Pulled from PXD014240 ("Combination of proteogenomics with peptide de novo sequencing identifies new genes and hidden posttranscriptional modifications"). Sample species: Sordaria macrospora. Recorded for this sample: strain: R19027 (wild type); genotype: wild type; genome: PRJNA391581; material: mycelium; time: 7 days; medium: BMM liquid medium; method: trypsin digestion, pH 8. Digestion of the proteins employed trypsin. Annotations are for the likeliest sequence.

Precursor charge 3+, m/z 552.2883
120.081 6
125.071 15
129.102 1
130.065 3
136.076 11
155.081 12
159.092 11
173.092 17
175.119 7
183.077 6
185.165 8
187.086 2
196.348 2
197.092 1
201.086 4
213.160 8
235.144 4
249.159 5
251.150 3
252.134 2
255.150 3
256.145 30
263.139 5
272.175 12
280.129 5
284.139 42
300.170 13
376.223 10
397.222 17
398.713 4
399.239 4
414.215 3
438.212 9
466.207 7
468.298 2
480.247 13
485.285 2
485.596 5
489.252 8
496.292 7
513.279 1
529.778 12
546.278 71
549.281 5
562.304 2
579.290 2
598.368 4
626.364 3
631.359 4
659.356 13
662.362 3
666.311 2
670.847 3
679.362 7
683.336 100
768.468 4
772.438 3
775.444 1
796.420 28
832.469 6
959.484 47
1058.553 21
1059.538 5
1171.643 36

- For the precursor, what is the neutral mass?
  1653.843 Da, i.e. (m/z − 1.00728) × 3.

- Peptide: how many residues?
  Its length is 14 residues.

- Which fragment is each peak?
  175.119 (y1 +R) | 489.252 (y4 +GAW) | 546.278 (y5 +G) | 683.336 (y6 +H) | 796.420 (y7 +I) | 398.713 (y7++) | 959.484 (y8 +Y) | 480.247 (y8++) | 1058.553 (y9 +V) | 529.778 (y9++) | 1171.643 (y10 +L) | 679.362 (y11++ +W) | 485.596 (y12+++ +P) | 201.086 (b2 +EA) | 666.311 (y6-NH3) | 670.847 (y11-NH3++) | 183.077 (b2-H2O) | 280.129 (b3-H2O) | 466.207 (b4-H2O) | 579.290 (b5-H2O) | 173.092 (a2) | 185.165 (internal LV-CO) | 213.160 (internal LV) | 235.144 (internal VY-CO) | 251.150 (internal IH) | 256.145 (internal PW-CO) | 263.139 (internal VY) | 272.175 (internal WL-CO) | 284.139 (internal PW) | 300.170 (internal WL) | 376.223 (internal LVY) | 397.222 (internal PWL) | 399.239 (internal WLV) | 414.215 (internal YIH) | 496.292 (internal PWLV) | 513.279 (internal VYIH) | 562.304 (internal WLVY) | 659.356 (internal PWLVY) | 772.438 (internal PWLVYI) | 136.076 (Imm-Y) | 159.092 (Imm-W)

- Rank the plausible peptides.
  #1 EAPWLVYIHGGAWR: 0.99